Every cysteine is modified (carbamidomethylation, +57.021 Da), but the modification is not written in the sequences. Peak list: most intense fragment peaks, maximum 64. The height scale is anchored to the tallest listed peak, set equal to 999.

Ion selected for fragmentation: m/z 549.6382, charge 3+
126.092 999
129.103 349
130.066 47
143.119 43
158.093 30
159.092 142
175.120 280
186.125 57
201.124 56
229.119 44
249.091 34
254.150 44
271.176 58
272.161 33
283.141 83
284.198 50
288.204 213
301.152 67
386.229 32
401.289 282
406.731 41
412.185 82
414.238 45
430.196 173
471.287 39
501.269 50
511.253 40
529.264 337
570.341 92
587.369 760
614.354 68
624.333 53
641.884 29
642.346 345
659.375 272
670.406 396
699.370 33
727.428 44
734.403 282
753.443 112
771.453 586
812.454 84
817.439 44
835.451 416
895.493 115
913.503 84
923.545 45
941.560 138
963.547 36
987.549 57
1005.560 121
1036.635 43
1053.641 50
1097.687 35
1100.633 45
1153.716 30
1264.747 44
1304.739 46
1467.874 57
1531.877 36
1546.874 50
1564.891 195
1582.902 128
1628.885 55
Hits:
* NGKEVLK[Carbamyl]TM[Oxidation]WLLR (confidence 90%)
Intensity explained: 47%; Cleavages seen: 6 of 12; Protein match: Avidin (AVD, P02701); Organism: Gallus gallus; Neutral mass: 1645.893 Da
Assignments: 158.093 y1-NH3; 159.092 imm W; 175.120 y1; 271.176 y2-NH3; 283.141 b3-NH3; 288.204 y2; 401.289 y3; 406.731 b7++; 412.185 b4-NH3; 414.238 internal GKEV; 511.253 b5-NH3; 570.341 y4-NH3; 587.369 y4; 624.333 b6-NH3; 670.406 y5-CH4SO; 734.403 y5; 771.453 y6-CH4SO; 817.439 y6-H2O; 835.451 y6; 895.493 b8-H2O; 913.503 b8

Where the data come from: The specimen is from Homo sapiens. The peptides result from digestion with trypsin. Measurements were performed with Orbitrap Exploris 480 as the instrument. Fragment m/z values are singly charged equivalents where a charge could be assigned, and as recorded otherwise.